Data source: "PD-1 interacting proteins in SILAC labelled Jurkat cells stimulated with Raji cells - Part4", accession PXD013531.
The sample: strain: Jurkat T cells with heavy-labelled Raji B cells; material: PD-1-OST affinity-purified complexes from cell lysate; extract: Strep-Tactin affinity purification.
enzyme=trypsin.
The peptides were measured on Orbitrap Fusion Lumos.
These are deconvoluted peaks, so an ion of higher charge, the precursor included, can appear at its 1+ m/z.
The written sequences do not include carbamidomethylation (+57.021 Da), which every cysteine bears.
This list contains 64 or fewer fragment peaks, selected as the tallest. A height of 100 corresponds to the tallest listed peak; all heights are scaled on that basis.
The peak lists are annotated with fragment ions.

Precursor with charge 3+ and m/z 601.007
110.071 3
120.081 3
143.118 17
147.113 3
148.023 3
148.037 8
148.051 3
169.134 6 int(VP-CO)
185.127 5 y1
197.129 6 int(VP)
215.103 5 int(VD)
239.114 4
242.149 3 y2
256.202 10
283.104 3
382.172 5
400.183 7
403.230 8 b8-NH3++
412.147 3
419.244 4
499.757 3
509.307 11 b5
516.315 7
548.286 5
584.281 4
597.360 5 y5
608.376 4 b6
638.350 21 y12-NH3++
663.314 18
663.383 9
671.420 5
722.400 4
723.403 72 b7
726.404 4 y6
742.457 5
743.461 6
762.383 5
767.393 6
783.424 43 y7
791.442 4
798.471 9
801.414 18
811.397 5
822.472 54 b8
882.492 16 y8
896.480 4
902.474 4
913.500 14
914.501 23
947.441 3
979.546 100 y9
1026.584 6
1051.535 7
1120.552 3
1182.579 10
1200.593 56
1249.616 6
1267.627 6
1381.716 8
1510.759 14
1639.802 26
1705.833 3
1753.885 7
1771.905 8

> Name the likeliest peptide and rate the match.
{"R[Label:13C(6)15N(4)]TGAIVDVPVGEELLGR[Label:13C(6)15N(4)]": "99%"}

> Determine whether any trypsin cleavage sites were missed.
Missed sites: 0.